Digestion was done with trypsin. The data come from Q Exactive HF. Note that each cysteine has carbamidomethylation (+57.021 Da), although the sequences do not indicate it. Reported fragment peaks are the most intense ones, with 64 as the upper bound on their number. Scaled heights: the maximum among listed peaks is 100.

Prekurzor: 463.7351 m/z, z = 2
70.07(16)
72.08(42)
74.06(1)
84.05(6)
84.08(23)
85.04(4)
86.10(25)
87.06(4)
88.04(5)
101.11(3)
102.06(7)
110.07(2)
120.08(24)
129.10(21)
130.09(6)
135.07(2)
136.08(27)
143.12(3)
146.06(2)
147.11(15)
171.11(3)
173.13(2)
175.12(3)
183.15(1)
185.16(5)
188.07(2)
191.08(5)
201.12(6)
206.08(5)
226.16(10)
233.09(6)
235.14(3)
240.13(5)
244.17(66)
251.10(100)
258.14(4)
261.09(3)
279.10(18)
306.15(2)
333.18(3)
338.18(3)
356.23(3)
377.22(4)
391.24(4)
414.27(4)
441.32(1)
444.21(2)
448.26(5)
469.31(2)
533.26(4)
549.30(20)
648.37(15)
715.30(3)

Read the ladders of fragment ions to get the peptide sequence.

The precursor ion (m/z 463.7351, charge 2+) has a neutral mass of 925.456 Da.

y series from the C-terminal end, starting value H2O + H+ (19.018):
y1 147.11: +128.09 = K
y2 244.17: +97.06 = P
y3 391.24: +147.07 = F
y4 448.26: +57.02 = G
y5 549.30: +101.04 = T
y6 648.37: +99.07 = V
Subtracting the last y ion from MH+: 278.09 = maybe D + Y, or F + M, or M + M(+15.99); order not shown

Reading, N- to C-terminus: {278.09}VTGFPK (unresolved stretches are given as masses).

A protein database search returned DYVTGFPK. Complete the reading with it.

278.09 Da is DY, whose residues add up to 278.090.
The peptide's calculated mass is 925.455 Da.

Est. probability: 99%
Assigned peaks: 70.07 = immonium P | 72.08 = immonium V | 74.06 = immonium T | 84.08 = immonium K-17 | 88.04 = a_1 | 101.11 = immonium K | 120.08 = immonium F | 129.10 = y_1-18 | 130.09 = y_1-17 | 136.08 = immonium Y | 147.11 = y_1 | 173.13 = VT-28 internal | 201.12 = VT internal | 226.16 = y_2-18 | 240.13 = VTG-18 internal | 244.17 = y_2 | 251.10 = a_2 | 258.14 = VTG internal | 261.09 = b_2-18 | 279.10 = b_2 | 306.15 = TGF internal | 391.24 = y_3 | 448.26 = y_4 | 549.30 = y_5 | 648.37 = y_6